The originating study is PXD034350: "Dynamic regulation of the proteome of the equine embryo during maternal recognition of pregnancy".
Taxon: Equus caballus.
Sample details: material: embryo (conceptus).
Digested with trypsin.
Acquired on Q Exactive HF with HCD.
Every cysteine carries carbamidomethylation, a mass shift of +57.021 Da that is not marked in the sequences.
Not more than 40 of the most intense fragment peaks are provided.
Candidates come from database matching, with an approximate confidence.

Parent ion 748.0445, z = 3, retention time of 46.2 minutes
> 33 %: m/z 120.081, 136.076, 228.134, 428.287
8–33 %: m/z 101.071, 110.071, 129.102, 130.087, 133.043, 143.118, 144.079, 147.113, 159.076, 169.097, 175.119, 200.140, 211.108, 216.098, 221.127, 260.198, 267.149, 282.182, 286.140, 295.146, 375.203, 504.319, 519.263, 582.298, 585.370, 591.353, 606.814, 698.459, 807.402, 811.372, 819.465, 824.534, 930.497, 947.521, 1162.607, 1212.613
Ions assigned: y1 +K at 147.113, y2 +L at 260.198, y4 +PA at 428.287, y5 +Y at 591.353, y7 +DL at 819.465, y8 +Q at 947.521, y10 +SQ at 1162.607, b2 +VQ at 228.134, b3 +F at 375.203, b7 at 807.402, y1-H2O at 129.102, y1-NH3 at 130.087, y8-NH3 at 930.497, b2-NH3 at 211.108, a2 at 200.140, int PA at 169.097, int SQ at 216.098, int FF-CO at 267.149, int PAL at 282.182, int LGD at 286.140, int FF at 295.146, imm. Q at 101.071, imm. F at 120.081, imm. C(cam) at 133.043, imm. Y at 136.076
Putative peptide: VQFFLGDLCSQQDLYPALK
Reliability: almost certain, 99%
Next best: -
Chemical formula: C103H156N24O30S; Precursor error: -1.0 ppm; Matched intensity: 73%; Backbone bonds with an ion: 10 of 18; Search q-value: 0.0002; Neutral mass: 2241.112 Da